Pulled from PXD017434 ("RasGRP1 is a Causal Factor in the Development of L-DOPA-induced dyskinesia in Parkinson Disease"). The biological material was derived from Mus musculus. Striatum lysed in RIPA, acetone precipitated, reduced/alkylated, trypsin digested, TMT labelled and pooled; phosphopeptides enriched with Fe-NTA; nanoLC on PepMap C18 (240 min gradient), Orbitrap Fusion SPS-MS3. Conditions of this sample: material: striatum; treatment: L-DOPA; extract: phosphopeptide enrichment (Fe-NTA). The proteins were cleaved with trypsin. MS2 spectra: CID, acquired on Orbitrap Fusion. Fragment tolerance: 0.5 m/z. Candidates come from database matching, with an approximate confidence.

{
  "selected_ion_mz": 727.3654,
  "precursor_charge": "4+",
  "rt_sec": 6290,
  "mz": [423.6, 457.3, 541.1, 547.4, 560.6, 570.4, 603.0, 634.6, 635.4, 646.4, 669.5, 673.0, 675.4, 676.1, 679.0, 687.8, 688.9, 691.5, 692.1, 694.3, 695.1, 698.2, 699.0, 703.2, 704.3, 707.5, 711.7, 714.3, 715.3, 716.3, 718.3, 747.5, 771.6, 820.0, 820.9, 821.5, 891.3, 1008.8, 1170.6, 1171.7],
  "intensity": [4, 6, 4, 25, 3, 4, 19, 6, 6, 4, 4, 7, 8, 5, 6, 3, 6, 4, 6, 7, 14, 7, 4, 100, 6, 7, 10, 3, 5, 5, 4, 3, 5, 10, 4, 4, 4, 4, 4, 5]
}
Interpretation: [TMT6plex]-TESVTSGPLS[Phospho]PEGS[Phospho]PSK[TMT6plex]SPSK[TMT6plex]
Match probability: 25%
Alternative assignments: [TMT6plex]-TESVTSGPLSPEGS[Phospho]PSK[TMT6plex]S[Phospho]PSK[TMT6plex] - 20%; [TMT6plex]-TESVTSGPLS[Phospho]PEGSPSK[TMT6plex]S[Phospho]PSK[TMT6plex] - 15%; [TMT6plex]-TESVTSGPLSPEGS[Phospho]PS[Phospho]K[TMT6plex]SPSK[TMT6plex] - 5%
Localization is not certain.
Observed mass: 2905.432 Da
Fragment matches for the first candidate: {"parent-H3PO4^4+": 703.2, "b3": 547.4, "y12^3+": 603.0, "y11^2+": 820.0, "b4": 646.4, "b7": 891.3, "b5": 747.5, "y3": 560.6}